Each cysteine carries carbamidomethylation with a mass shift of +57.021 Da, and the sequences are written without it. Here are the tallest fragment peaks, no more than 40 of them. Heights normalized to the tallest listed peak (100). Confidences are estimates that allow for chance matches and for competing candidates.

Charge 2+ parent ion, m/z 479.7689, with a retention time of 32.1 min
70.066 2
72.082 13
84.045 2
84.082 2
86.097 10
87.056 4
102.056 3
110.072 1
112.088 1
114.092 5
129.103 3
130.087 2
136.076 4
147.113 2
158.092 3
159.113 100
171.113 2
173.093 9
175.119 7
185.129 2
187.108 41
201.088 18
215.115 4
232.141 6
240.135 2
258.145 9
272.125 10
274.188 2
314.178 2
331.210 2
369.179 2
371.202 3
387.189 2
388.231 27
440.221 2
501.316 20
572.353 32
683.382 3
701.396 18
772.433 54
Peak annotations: y1 +R (175.119) | y2 +G (232.141) | y3 +V (331.210) | y4 +G (388.231) | y5 +L (501.316) | y6 +A (572.353) | y7 +E (701.396) | y8 +A (772.433) | b2 +SV (187.108) | b3 +A (258.145) | b4 +E (387.189) | y1-NH3 (158.092) | y2-NH3 (215.115) | y4-NH3 (371.202) | y7-H2O (683.382) | b3-H2O (240.135) | b4-H2O (369.179) | a2 (159.113) | internal VA (171.113) | internal AE-CO (173.093) | internal AL (185.129) | internal AE (201.088) | internal AEA (272.125) | immonium V (72.082) | immonium E-H2O (84.045) | immonium L/I (86.097) | immonium E (102.056) | immonium R-NH3 (112.088)
Interpretation: SVAEALGVGR
Confidence: secure
Calculated monoisotopic mass: 957.5243 Da
Mass error: -1.1 ppm
Explained intensity: 93%
Bond coverage: 8 of 9
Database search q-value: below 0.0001
From protein: Uncharacterized protein (FUG_LOCUS179163, A0A2H3GLR8)
Location: 211-220
Organism: Gibberella zeae
Residues whose order the peaks leave open: S1-V2

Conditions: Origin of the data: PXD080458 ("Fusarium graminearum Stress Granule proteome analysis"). The sample comes from Fusarium graminearum. Sample details: extract: stress granule-enriched fraction. Proteolysis: trypsin. Instrument: Q Exactive.